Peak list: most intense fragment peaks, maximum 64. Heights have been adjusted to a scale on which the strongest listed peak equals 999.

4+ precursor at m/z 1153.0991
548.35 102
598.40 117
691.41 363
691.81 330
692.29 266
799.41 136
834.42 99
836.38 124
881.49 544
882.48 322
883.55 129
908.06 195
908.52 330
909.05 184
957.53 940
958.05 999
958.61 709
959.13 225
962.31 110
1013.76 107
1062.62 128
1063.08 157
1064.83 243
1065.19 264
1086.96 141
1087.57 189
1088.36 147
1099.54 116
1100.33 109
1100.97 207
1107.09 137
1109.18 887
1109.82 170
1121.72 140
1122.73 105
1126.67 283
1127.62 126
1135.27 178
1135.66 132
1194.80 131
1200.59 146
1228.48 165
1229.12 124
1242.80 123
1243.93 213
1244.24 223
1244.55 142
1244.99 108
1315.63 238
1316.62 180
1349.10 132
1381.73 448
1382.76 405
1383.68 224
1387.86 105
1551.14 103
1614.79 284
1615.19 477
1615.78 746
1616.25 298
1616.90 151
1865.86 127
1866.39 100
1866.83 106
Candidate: [+304.2071]-K[+304.2071]IGYN[+0.9840]PDTVAFVPISGWNGDNMLEPSANMPWFK[+304.2071]
Confidence: low
Other contenders: [+304.2071]-K[+304.2071]IGYNPDTVAFVPISGWN[+0.9840]GDNMLEPSANMPWFK[+304.2071], very low; [+304.2071]-K[+304.2071]IGYNPDTVAFVPISGWNGDNMLEPSANMPWFK[+304.2071] at M+1, very low
Fragment ions (first sequence): {"y2": 598.40, "y9++": 691.41, "b9++": 799.41, "y4": 881.49, "y4 iso1": 882.48, "b11++": 908.52, "b12++": 958.05, "b14++": 1063.08, "y6": 1126.67, "y6 iso1": 1127.62, "b16++": 1135.27, "b17++": 1228.48, "y9": 1381.73, "y9 iso1": 1382.76, "b24++": 1615.19}

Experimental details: Derived from Homo sapiens. Sample details: material: cultured cells; mixed conditions: mesothelioma patient-derived cell lines 7T, 8T, 13T and healthy primary control cells. The proteins had been digested by trypsin. Tandem mass spectra were obtained on Orbitrap Fusion Lumos by means of CID fragmentation. Fragment masses are of low resolution, good to about 0.5 m/z.